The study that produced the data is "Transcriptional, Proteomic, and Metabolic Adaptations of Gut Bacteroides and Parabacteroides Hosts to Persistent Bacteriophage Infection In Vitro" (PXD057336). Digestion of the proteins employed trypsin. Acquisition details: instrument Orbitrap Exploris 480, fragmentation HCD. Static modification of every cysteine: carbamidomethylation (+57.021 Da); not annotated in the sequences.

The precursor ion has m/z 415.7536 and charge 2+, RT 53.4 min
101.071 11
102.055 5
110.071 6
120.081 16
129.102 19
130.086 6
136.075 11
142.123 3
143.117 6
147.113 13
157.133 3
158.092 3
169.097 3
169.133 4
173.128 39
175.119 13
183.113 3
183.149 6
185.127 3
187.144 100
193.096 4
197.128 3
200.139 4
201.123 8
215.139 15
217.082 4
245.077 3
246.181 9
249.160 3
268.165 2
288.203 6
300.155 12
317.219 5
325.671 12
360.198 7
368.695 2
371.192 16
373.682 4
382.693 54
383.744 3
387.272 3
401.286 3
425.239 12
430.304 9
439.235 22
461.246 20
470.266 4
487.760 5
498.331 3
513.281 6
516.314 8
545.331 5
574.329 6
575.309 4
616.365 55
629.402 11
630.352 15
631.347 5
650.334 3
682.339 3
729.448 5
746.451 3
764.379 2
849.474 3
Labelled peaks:
  147.113 y1+ +K
  246.181 y2+ +V
  317.219 y3+ +A
  430.304 y4+ +L
  545.331 y5+ +D
  616.365 y6+ +A
  729.448 y7+ +I
  215.139 b2+ +TI
  129.102 y1-H2O+
  130.086 y1-NH3+
  197.128 b2-H2O+
  268.165 b3-H2O+
  187.144 a2+
  300.155 internal IAD
  371.192 internal ADLA
Possible peptides:
- TIADLAVK, 50%
- TLADLAVK, 50%
Leucine and isoleucine cannot be told apart here.
Observed mass: 829.493 Da
Likely also present: RGAIDHNIPLITNAR/4 at m/z 415.99, with y1+ 175.119, y3+ 360.198, y4+ 461.246, b5+ 513.281, y5+ 574.329, b6+ 650.334, b7+ 764.379